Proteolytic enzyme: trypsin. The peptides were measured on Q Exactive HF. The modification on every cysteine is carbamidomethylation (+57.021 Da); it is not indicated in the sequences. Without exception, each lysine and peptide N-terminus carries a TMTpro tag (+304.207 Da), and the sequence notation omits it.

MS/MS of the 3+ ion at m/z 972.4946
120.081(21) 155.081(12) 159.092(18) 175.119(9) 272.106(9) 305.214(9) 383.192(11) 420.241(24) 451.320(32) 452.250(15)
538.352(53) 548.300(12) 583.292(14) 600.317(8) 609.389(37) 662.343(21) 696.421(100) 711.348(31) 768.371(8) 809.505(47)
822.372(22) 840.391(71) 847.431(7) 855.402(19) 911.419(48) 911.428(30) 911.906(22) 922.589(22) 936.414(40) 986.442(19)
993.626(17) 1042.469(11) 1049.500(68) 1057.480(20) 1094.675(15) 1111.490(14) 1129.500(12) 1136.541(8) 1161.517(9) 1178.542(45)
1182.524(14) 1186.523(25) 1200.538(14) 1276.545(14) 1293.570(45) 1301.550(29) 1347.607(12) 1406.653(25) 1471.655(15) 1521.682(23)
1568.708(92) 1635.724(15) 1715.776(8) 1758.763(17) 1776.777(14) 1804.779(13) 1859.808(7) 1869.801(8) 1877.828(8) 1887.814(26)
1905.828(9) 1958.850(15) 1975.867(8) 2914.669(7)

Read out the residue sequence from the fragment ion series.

Precursor at m/z 972.4946 and 3+, hence neutral mass 2914.462 Da.

y series read C-terminus first; origin at water plus a proton (19.018):
y1 451.320: +432.302 = K(+304.21)
y2 538.352: +87.032 = S
y3 609.389: +71.037 = A
y4 696.421: +87.032 = S
y5 809.505: +113.084 = L/I
y6 922.589: +113.084 = L/I
y7 993.626: +71.037 = A
y8 1094.675: +101.049 = T
Last y ion to whole peptide (MH+): 1820.79 = a gap that this step does not resolve

b series, read from the N-terminus, starting from a proton (1.007):
b1 420.241: +419.234 = a gap consistent with D, after taking off the terminal +304.21
b? 548.300: +128.059 = possibly Q, or A + G
b? 662.343: +114.043 = N
b? 822.372: +160.029 = C(+57.02)
b? 936.414: +114.042 = N
b? 1049.500: +113.086 = L/I
b? 1178.542: +129.042 = E
b? 1293.570: +115.028 = D
b? 1406.653: +113.083 = L/I
b? 1521.682: +115.029 = D
b? 1635.724: +114.042 = N

Between the cleavages of b 1635.724 and y 1094.675, by the precursor mass: 186.08 = W

Putting the steps together: <419.234><128.059>NCNLEDLDNWTALLSASK. This is not a full sequence. L = Leu or Ile.

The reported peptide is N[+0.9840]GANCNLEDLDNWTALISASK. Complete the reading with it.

- [+304.2071]-N[+0.9840]: calculated 419.234, observed 419.234
- GA: calculated 128.059, observed 128.059
Calculated mass 2914.463 Da; observed 2914.462 Da.

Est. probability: 0.99
Matched peaks: 159.092 is imm. W, 305.214 is tag ion, 420.241 is b1, 451.320 is y1, 538.352 is y2, 548.300 is b3, 609.389 is y3, 662.343 is b4, 696.421 is y4, 809.505 is y5, 822.372 is b5, 922.589 is y6, 936.414 is b6, 993.626 is y7, 1049.500 is b7, 1094.675 is y8, 1161.517 is b8-17, 1178.542 is b8, 1276.545 is b9-17, 1293.570 is b9, 1406.653 is b10, 1521.682 is b11, 1635.724 is b12, 1804.779 is b13-17, 1905.828 is b14-17, 1975.867 is b15-18